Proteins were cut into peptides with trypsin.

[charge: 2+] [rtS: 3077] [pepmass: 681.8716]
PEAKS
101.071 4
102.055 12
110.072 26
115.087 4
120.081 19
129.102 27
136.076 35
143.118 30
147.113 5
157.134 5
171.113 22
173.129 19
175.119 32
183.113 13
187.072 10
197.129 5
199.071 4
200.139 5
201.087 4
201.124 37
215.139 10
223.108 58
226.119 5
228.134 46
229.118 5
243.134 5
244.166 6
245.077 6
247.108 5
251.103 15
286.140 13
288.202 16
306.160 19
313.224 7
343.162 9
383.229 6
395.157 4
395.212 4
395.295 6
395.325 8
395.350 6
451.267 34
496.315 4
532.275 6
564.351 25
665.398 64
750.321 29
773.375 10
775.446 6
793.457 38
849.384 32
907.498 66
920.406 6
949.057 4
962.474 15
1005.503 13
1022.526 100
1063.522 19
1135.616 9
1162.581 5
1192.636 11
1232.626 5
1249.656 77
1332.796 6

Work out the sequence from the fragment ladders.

For the precursor at m/z 681.8716 in charge state 2+, the neutral mass is 1361.729 Da.

y-ion series, C-terminus onward, starting at 19.018 (water plus a proton):
y1 175.119: +156.101 = R
y2 288.202: +113.083 = L/I
y3 451.267: +163.065 = Y
y4 564.351: +113.084 = L/I
y5 665.398: +101.047 = T
y6 793.457: +128.059 = Q
y7 907.498: +114.041 = N
y8 1022.526: +115.028 = D
y9 1135.616: +113.090 = L/I
y10 1192.636: +57.020 = G
y11 1249.656: +57.020 = G
Subtract the last y ion from the whole peptide (MH+): 113.08 = L/I

b ladder as read from the N-terminus, with a proton (1.007) as the base:
b2 171.113: +170.106 = a mass that would fit A + V, or G + L/I
b3 228.134: +57.021 = G

The peptide that matches is IGGLDNQTLYLR, with a calculated mass of 1361.730 Da. The ladders do not distinguish L from I.

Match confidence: 0.99
Ions assigned: [(175.119, "y1 +R"), (288.202, "y2 +L"), (451.267, "y3 +Y"), (564.351, "y4 +L"), (665.398, "y5 +T"), (793.457, "y6 +Q"), (907.498, "y7 +N"), (1022.526, "y8 +D"), (1135.616, "y9 +L"), (1192.636, "y10 +G"), (1249.656, "y11 +G"), (171.113, "b2 +IG"), (228.134, "b3 +G"), (775.446, "y6-H2O"), (1005.503, "y8-NH3"), (1232.626, "y11-NH3"), (143.118, "a2"), (200.139, "a3"), (197.129, "internal TL-H2O"), (201.124, "internal LD-CO"), (215.139, "internal TL"), (229.118, "internal LD"), (286.140, "internal GLD"), (343.162, "internal LDN"), (101.071, "Q immonium"), (136.076, "Y immonium")]